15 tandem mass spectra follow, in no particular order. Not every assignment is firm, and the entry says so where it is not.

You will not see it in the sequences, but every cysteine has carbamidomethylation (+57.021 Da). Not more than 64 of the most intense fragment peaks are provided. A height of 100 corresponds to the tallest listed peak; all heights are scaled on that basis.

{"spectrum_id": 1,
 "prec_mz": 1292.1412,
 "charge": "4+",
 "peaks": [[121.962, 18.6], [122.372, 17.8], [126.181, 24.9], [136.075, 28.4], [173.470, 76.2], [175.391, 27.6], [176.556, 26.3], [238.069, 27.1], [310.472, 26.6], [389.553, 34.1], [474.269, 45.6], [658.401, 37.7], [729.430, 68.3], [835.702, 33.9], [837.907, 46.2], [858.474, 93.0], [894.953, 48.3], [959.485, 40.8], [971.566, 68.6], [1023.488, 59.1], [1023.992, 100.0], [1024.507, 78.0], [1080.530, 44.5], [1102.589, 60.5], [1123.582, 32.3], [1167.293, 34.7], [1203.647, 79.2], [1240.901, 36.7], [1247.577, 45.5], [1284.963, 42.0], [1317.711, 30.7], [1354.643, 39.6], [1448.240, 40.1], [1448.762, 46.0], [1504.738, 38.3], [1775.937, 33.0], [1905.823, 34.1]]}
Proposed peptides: no confident match

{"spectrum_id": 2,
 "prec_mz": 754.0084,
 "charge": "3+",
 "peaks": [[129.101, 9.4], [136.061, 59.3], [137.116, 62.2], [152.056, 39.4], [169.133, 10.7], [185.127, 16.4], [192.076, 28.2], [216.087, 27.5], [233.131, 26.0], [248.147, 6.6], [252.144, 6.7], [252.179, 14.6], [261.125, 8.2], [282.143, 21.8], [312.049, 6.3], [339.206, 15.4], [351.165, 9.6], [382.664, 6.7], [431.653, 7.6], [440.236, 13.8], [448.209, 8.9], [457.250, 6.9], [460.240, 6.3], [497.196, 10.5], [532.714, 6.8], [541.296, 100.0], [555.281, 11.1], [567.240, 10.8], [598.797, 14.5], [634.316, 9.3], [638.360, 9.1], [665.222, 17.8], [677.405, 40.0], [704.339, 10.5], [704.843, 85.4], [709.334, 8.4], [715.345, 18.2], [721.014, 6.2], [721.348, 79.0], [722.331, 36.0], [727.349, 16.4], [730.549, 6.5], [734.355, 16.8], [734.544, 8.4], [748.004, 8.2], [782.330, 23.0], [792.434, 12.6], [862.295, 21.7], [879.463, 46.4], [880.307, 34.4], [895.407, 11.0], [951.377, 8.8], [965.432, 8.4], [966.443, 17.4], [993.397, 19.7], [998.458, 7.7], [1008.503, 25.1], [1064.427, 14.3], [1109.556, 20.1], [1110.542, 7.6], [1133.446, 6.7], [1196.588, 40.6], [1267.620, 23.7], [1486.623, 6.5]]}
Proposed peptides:
1. R[Label:13C(6)15N(4)]DS[Phospho]SESQLASTESDK[Label:13C(6)15N(2)]PTTGR[Label:13C(6)15N(4)]	0.70
2. R[Label:13C(6)15N(4)]DSS[Phospho]ESQLASTESDK[Label:13C(6)15N(2)]PTTGR[Label:13C(6)15N(4)]	0.25
Too few site-determining ions to place the modification firmly.
Source protein: Protein ARK2N (ARK2N, Q96B23)
Annotation for the leading candidate: {"541.296": "y5", "721.348": "precursor-H3PO4 3+", "879.463": "y8", "1196.588": "y11", "677.405": "y6", "880.307": "b7", "1008.503": "y9", "1267.620": "y12", "782.330": "b7-H3PO4", "282.143": "b2", "862.295": "b7-H2O", "1109.556": "y10", "993.397": "b8", "665.222": "b5", "966.443": "b9-H3PO4", "185.127": "y1", "339.206": "y6 2+", "598.797": "y11 2+", "1064.427": "b9", "440.236": "y8 2+", "792.434": "y7", "555.281": "y10 2+", "895.407": "b8-H3PO4", "567.240": "b5-H3PO4", "497.196": "b8 2+", "351.165": "b3-H3PO4", "634.316": "y12 2+", "448.209": "b8-H3PO4 2+", "748.004": "precursor-H2O 3+", "998.458": "y19-H3PO4 2+", "431.653": "b7-H2O 2+", "1110.542": "y10 M+1", "532.714": "b9 2+", "1133.446": "b10-H2O", "252.144": "int. DK[Label:13C(6)15N(2)]"}

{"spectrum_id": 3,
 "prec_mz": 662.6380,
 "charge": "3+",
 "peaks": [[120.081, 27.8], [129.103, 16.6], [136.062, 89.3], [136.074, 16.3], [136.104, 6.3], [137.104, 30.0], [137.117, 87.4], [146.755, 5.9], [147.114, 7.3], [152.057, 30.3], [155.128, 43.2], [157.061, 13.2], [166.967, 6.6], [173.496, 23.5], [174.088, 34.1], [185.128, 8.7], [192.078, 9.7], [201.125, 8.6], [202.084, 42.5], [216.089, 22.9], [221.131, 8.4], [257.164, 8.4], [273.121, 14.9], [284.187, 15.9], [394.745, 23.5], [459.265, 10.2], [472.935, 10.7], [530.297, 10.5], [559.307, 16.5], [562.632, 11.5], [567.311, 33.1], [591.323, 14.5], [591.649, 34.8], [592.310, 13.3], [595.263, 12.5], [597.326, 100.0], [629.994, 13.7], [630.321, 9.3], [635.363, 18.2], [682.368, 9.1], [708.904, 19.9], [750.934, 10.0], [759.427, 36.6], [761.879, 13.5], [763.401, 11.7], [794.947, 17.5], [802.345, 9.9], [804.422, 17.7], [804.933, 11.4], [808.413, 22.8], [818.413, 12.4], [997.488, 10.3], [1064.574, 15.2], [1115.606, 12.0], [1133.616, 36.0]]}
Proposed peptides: no confident match

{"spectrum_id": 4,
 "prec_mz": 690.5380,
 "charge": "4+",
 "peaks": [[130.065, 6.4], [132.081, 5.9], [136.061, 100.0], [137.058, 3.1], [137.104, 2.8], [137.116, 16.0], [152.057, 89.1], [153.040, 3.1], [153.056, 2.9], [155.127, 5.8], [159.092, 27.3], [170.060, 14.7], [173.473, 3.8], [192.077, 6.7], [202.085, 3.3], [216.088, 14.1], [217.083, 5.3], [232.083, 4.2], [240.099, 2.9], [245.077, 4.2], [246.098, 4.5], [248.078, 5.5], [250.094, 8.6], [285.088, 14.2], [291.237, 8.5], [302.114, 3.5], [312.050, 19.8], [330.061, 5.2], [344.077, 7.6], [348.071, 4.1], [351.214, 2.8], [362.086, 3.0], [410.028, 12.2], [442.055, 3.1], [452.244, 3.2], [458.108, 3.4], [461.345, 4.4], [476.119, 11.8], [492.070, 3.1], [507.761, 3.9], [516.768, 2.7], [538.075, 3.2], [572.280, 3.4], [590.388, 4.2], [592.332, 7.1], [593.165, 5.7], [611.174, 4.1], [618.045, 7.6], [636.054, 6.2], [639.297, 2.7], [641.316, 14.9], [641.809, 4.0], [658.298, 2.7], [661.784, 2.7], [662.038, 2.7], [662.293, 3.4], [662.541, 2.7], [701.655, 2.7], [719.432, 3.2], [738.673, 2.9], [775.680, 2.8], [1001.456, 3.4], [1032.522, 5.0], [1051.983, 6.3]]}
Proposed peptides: unidentified

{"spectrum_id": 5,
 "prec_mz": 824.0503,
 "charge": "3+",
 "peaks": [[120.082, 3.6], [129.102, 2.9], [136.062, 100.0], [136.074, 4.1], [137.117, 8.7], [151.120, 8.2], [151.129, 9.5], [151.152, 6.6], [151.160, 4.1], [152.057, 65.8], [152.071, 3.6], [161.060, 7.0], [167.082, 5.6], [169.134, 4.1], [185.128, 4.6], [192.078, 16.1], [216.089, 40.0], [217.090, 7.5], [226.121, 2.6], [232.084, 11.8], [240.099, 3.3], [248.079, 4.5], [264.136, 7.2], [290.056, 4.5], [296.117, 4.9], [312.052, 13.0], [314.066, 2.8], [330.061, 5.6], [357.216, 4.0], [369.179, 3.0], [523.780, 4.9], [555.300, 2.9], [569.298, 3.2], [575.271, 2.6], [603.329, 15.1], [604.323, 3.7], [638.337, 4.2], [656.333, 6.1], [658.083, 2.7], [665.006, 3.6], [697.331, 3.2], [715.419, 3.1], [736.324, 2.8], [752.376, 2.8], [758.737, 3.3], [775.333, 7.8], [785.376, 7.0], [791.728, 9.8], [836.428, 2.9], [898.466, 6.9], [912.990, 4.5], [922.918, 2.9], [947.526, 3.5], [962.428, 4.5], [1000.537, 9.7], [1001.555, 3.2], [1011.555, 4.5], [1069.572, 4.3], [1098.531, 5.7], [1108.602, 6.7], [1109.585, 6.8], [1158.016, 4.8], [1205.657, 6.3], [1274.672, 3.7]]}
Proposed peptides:
1. R[Label:13C(6)15N(4)]SDS[Phospho]QQAVK[Label:13C(6)15N(2)]S[Phospho]PPLLESPDATR[Label:13C(6)15N(4)]	0.85
2. R[Label:13C(6)15N(4)]S[Phospho]DSQQAVK[Label:13C(6)15N(2)]S[Phospho]PPLLESPDATR[Label:13C(6)15N(4)]	0.10
Too few site-determining ions to place the modification firmly.
Bond coverage: 12 of 20; Source protein: Sorting nexin-17 (SNX17, Q15036); Order taken from the database: R1-D3, S4-V8, P17-D18, A19-T20
Annotation for the leading candidate: {"603.329": "y11 2+", "1000.537": "b9-H3PO4", "785.376": "y7", "898.466": "y8", "1108.602": "y10", "1205.657": "y11", "656.333": "y6", "1098.531": "b9", "185.128": "y1", "962.428": "b8", "1011.555": "y9", "357.216": "y3", "1274.672": "y12-H3PO4", "1001.555": "b9-H3PO4 M+1", "569.298": "y5", "369.179": "b3"}

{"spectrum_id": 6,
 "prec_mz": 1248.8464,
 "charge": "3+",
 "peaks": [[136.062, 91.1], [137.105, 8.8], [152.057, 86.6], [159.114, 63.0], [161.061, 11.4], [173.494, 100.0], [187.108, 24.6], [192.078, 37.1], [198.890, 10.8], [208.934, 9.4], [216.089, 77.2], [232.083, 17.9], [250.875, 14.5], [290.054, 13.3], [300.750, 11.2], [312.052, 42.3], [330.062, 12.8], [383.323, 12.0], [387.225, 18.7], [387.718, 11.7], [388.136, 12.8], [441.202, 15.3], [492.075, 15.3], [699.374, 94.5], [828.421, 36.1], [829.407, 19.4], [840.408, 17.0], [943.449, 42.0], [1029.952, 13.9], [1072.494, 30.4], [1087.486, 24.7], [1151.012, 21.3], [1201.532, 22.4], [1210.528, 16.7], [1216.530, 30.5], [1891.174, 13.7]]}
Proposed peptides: no reliable match

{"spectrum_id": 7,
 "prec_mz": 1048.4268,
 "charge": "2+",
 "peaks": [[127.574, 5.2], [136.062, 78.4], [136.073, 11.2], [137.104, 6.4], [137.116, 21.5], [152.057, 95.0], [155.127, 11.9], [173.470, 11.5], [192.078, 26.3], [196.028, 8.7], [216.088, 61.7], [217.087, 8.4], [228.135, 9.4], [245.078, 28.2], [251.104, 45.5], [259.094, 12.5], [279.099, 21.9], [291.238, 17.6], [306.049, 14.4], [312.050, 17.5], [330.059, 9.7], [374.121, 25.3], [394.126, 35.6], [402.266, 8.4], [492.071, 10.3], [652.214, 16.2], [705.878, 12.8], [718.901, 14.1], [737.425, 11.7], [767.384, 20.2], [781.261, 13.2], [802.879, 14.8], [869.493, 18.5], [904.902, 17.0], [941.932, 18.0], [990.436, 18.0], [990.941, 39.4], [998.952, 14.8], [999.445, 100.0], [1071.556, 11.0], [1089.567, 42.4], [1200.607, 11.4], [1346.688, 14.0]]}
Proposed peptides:
1. DYDEEEQGYDS[Phospho]EK[Label:13C(6)15N(2)]EK[Label:13C(6)15N(2)]K[Label:13C(6)15N(2)]	0.99
Bond coverage: 6 of 15; Source protein: Serine/arginine-rich splicing factor 11 (SRSF11, Q05519); Order taken from the database: D1-Y2, Q7-E14
Annotation: {"999.445": "precursor-H3PO4 2+", "251.104": "a2", "1089.567": "y9-H3PO4", "394.126": "b3", "245.078": "int. DE", "374.121": "int. DEE", "279.099": "b2", "137.116": "y1-H2O", "869.493": "y7-H3PO4", "941.932": "y15-H3PO4 2+", "291.238": "y2", "652.214": "b5", "802.879": "y13-H3PO4 2+", "781.261": "b6", "259.094": "int. EE", "155.127": "y1", "136.073": "immonium Y", "402.266": "y3-H2O", "217.087": "int. DE-CO"}

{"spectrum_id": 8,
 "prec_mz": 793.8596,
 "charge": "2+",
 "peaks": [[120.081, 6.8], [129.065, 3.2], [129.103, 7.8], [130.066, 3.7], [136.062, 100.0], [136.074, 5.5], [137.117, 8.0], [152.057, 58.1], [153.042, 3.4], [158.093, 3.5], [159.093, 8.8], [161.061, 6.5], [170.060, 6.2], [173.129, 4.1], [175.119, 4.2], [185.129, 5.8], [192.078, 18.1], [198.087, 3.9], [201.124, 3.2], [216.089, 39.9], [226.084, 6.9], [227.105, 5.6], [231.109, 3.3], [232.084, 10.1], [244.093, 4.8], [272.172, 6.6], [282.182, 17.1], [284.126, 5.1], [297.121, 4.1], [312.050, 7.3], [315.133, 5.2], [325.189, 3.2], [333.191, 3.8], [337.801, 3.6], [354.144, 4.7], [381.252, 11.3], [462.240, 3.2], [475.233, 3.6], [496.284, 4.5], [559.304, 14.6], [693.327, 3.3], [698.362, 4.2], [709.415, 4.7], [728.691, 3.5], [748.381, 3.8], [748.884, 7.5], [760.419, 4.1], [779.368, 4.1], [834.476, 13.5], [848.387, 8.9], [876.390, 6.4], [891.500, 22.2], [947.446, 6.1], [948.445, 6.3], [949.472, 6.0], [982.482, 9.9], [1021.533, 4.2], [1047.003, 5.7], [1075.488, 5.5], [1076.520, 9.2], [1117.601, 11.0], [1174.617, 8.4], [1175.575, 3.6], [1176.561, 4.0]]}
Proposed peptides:
1. S[Phospho]SSAGPEGPQLDVPR[Label:13C(6)15N(4)]	0.45
2. SSS[Phospho]AGPEGPQLDVPR[Label:13C(6)15N(4)]	0.35
3. SS[Phospho]SAGPEGPQLDVPR[Label:13C(6)15N(4)]	0.15
Too few site-determining ions to place the modification firmly.
Source protein: Protein CBFA2T3 (CBFA2T3, O75081)
Annotation for the leading candidate: {"891.500": "y8", "282.182": "y2", "559.304": "y10 2+", "834.476": "y7", "381.252": "y3", "1117.601": "y10", "1174.617": "y11", "185.129": "y1", "315.133": "b4-H3PO4", "244.093": "b3-H3PO4", "496.284": "y4"}

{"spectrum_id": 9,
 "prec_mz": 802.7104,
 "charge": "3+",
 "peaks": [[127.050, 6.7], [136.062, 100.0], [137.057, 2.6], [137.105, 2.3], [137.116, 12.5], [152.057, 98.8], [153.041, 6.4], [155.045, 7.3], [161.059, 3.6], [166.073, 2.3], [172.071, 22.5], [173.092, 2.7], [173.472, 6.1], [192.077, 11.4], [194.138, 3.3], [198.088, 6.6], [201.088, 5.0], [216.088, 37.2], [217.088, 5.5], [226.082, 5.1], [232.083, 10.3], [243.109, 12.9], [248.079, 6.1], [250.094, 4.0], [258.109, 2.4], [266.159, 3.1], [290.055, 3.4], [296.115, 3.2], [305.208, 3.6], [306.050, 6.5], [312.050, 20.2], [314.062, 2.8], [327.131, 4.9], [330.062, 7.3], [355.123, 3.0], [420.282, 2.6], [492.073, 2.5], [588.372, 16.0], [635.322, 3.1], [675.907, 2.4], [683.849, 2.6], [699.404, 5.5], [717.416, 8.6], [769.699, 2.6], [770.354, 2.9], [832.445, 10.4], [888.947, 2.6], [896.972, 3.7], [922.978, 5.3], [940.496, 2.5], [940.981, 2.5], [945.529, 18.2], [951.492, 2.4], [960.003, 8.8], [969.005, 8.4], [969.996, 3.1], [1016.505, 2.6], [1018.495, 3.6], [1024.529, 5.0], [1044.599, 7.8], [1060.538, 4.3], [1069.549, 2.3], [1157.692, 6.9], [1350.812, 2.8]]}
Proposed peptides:
1. GNAEGSS[Phospho]DEEGK[Label:13C(6)15N(2)]LVIDEPAK[Label:13C(6)15N(2)]EK[Label:13C(6)15N(2)]	0.80
2. GNAEGS[Phospho]SDEEGK[Label:13C(6)15N(2)]LVIDEPAK[Label:13C(6)15N(2)]EK[Label:13C(6)15N(2)]	0.15
Too few site-determining ions to place the modification firmly.
Source protein: Hepatoma-derived growth factor (HDGF, P51858)
Annotation for the leading candidate: {"172.071": "b2", "945.529": "y8", "588.372": "y5", "243.109": "b3", "137.116": "y1-H2O", "832.445": "y7", "717.416": "y6", "969.005": "y18-H3PO4 2+", "1044.599": "y9", "155.045": "b2-NH3", "1157.692": "y10", "699.404": "y6-H2O", "226.082": "b3-NH3", "896.972": "y16-H3PO4 2+", "305.208": "int. PAK[Label:13C(6)15N(2)]", "266.159": "y2-H2O", "355.123": "b4-NH3", "1350.812": "y12", "420.282": "y3", "940.496": "y17-H3PO4 2+", "258.109": "int. AEG", "675.907": "y12 2+"}

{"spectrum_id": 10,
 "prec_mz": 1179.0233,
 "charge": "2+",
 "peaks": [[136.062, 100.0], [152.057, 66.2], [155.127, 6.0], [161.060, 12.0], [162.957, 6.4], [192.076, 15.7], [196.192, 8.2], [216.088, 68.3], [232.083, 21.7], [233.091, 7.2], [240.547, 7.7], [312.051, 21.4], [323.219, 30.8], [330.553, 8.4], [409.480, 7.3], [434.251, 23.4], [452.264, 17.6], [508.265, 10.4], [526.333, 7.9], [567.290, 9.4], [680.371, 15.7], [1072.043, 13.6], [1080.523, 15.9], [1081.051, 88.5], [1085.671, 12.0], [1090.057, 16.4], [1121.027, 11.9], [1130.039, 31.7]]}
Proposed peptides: unassigned

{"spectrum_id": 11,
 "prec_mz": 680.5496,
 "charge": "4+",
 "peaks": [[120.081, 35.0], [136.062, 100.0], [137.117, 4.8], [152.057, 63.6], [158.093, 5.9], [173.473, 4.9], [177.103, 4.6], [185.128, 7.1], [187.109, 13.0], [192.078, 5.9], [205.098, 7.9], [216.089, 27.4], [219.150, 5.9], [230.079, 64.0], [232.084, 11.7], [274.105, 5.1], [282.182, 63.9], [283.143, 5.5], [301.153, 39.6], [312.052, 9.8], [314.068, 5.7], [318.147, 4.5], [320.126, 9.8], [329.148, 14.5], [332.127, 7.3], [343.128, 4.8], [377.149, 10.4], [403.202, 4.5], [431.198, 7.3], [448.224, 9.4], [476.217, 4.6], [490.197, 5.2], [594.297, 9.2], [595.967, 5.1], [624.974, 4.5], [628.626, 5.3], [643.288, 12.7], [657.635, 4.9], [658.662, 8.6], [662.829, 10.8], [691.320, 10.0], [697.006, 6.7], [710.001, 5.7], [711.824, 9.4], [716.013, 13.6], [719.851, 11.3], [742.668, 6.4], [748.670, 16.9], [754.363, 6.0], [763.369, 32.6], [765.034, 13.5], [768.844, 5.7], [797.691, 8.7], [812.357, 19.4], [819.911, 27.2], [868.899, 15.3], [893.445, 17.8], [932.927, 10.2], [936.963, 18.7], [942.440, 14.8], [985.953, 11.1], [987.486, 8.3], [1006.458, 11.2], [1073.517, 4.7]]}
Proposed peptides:
1. GGDVFGDTSFLSNHGGSSGSTHR[Label:13C(6)15N(4)]S[Phospho]PR[Label:13C(6)15N(4)]	0.80
2. GGDVFGDTSFLSNHGGS[Phospho]SGSTHR[Label:13C(6)15N(4)]SPR[Label:13C(6)15N(4)]	0.05
3. GGDVFGDTSFLSNHGGSS[Phospho]GSTHR[Label:13C(6)15N(4)]SPR[Label:13C(6)15N(4)]	0.05
Too few site-determining ions to place the modification firmly.
Source protein: Cdc42 effector protein 1 (CDC42EP1, Q00587)
Annotation for the leading candidate: {"230.079": "b3", "282.182": "y2", "301.153": "a4", "120.081": "immonium F", "763.369": "y15-H3PO4 2+", "216.089": "y3-H2O 2+", "819.911": "y16-H3PO4 2+", "812.357": "y15 2+", "936.963": "y18-H3PO4 2+", "893.445": "y17-H3PO4 2+", "748.670": "y21 3+", "868.899": "y16 2+", "942.440": "y17 2+", "329.148": "b4", "643.288": "y12 2+", "719.851": "y14-H3PO4 2+", "985.953": "y18 2+", "662.829": "y13-H3PO4 2+", "691.320": "y19 3+", "320.126": "int. FGD", "711.824": "y13 2+", "448.224": "a5", "594.297": "y12-H3PO4 2+", "797.691": "y22 3+", "987.486": "y19-H3PO4 2+", "205.098": "int. FG", "185.128": "y1", "768.844": "y14 2+", "628.626": "y17 3+", "274.105": "int. GDT", "657.635": "y18 3+", "476.217": "b5", "177.103": "int. FG-CO"}

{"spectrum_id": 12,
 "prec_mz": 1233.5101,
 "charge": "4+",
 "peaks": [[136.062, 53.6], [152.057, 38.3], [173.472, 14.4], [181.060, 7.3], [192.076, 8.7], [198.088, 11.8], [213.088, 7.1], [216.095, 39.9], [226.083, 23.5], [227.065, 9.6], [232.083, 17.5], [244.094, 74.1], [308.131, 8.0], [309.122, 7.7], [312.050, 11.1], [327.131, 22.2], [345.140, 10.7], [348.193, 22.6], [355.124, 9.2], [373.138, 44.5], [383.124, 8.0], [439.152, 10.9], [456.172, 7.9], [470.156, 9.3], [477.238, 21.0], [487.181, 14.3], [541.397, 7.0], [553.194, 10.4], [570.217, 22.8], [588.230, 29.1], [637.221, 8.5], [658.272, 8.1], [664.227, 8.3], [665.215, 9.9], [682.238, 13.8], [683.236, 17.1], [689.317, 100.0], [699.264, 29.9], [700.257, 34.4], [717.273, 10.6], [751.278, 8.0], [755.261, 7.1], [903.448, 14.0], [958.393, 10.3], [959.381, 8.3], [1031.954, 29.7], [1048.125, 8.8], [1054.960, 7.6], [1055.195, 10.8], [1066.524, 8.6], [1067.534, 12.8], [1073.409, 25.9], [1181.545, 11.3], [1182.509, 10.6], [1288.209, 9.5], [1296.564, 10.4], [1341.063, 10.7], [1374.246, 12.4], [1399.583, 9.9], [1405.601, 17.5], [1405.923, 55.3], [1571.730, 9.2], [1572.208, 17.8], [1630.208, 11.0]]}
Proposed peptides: unknown

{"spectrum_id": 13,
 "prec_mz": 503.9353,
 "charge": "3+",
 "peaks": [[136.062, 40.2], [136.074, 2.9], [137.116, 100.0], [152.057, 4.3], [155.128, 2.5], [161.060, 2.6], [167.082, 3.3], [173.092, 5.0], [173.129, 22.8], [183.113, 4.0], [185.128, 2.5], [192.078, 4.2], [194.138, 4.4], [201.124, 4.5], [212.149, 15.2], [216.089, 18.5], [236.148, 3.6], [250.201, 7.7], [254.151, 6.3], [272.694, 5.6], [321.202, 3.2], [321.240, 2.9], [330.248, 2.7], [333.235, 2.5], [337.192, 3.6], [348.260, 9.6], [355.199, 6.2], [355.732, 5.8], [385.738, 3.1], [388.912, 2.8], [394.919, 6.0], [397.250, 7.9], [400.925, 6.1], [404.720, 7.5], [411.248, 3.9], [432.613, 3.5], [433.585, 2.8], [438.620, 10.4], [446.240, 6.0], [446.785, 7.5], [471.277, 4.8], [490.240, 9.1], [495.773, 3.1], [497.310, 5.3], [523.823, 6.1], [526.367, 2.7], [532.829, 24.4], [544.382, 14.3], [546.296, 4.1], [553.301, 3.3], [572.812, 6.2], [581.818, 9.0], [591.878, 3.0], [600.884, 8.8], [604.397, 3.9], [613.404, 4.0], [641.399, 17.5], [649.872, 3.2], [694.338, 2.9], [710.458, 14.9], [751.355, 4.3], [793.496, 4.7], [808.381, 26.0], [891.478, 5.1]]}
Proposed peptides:
1. LK[Label:13C(6)15N(2)]ATVT[Phospho]PS[Phospho]PVK[Label:13C(6)15N(2)]GK[Label:13C(6)15N(2)]	0.99
Bond coverage: 7 of 12; Source protein: Nuclear ubiquitous casein and cyclin-dependent kinase substrate 1 (NUCKS1, Q9H1E3); Order taken from the database: L1-K2, T4-T6, P7-S8, P9-V10
Annotation: {"137.116": "y1-H2O", "212.149": "y2", "710.458": "y7-H3PO4", "544.382": "y5", "348.260": "y3", "581.818": "y11-H3PO4 2+", "250.201": "b2", "404.720": "y7 2+", "446.240": "y8-H3PO4 2+", "355.732": "y7-H3PO4 2+", "272.694": "y5 2+", "891.478": "y8-H3PO4", "471.277": "precursor-H3PO4 3+", "194.138": "y2-H2O", "546.296": "y10-H3PO4 2+", "613.404": "y6-H3PO4", "604.397": "b6-H3PO4", "649.872": "y12-H3PO4 2+", "495.773": "y9-H3PO4 2+", "321.240": "b3", "330.248": "y3-H2O", "155.128": "y1", "333.235": "int. PVK[Label:13C(6)15N(2)]"}

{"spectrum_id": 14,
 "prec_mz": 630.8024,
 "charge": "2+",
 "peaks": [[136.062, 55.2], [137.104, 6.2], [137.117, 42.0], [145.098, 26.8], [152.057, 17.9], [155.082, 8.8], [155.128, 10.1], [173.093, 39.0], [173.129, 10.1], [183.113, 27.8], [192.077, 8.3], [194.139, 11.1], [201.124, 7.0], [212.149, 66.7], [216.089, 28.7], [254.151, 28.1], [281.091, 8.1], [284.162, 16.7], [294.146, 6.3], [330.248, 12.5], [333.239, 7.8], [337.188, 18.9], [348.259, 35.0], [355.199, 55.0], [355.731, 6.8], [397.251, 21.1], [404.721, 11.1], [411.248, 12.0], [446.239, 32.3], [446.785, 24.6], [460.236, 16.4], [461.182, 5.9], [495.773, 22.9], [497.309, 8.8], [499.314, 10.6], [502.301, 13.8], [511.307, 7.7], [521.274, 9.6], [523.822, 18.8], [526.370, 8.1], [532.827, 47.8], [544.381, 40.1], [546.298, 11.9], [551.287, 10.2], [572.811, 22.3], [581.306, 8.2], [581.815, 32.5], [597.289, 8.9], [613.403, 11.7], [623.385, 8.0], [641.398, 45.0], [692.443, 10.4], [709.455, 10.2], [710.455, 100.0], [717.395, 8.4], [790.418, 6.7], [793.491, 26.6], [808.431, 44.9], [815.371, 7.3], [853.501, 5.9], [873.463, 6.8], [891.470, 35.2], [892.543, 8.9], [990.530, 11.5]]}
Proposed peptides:
1. ATVT[Phospho]PS[Phospho]PVK[Label:13C(6)15N(2)]GK[Label:13C(6)15N(2)]	0.99
Bond coverage: 6 of 10; Source protein: Nuclear ubiquitous casein and cyclin-dependent kinase substrate 1 (NUCKS1, Q9H1E3); Order taken from the database: A1-T2, V3-T4, P5-S6, P7-V8
Annotation: {"710.455": "y7-H3PO4", "212.149": "y2", "355.199": "b4-H3PO4", "808.431": "y7", "137.117": "y1-H2O", "544.381": "y5", "173.093": "b2", "891.470": "y8-H3PO4", "348.259": "y3", "581.815": "precursor-H3PO4 2+", "446.239": "y8-H3PO4 2+", "254.151": "b3-H2O", "183.113": "int. TV-H2O", "145.098": "a2", "495.773": "y9-H3PO4 2+", "330.248": "y3-H2O", "546.298": "y10-H3PO4 2+", "613.403": "y6-H3PO4", "990.530": "y9-H3PO4", "194.139": "y2-H2O", "404.721": "y7 2+", "155.128": "y1", "173.129": "int. TV-CO", "597.289": "int. PS[Phospho]PVK[Label:13C(6)15N(2)]", "155.082": "b2-H2O", "281.091": "int. VT[Phospho]", "333.239": "int. PVK[Label:13C(6)15N(2)]", "815.371": "b8-H3PO4", "201.124": "int. TV", "355.731": "y7-H3PO4 2+", "790.418": "y7-H2O", "461.182": "int. PS[Phospho]PV"}

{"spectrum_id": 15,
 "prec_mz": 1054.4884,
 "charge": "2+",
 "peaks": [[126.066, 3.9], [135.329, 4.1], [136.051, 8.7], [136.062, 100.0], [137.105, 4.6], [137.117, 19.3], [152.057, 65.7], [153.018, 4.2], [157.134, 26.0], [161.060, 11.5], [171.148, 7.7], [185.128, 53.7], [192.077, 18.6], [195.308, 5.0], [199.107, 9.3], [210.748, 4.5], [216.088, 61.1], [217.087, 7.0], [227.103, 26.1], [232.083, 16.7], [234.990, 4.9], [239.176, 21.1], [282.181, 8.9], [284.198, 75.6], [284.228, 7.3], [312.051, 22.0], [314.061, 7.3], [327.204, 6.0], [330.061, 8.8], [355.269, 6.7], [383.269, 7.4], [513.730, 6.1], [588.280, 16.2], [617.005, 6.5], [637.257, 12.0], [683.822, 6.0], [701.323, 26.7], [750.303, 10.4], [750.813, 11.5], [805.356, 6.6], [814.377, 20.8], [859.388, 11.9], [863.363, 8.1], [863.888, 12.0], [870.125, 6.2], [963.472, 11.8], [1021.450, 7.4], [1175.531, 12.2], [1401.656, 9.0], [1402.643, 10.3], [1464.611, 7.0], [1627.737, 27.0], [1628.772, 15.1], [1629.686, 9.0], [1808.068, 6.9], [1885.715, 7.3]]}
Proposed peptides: not identified

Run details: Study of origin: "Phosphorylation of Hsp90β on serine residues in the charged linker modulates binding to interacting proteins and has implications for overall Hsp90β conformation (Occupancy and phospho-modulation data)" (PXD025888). The sample analysed here came from Homo sapiens. The spectra were recorded on Orbitrap Fusion.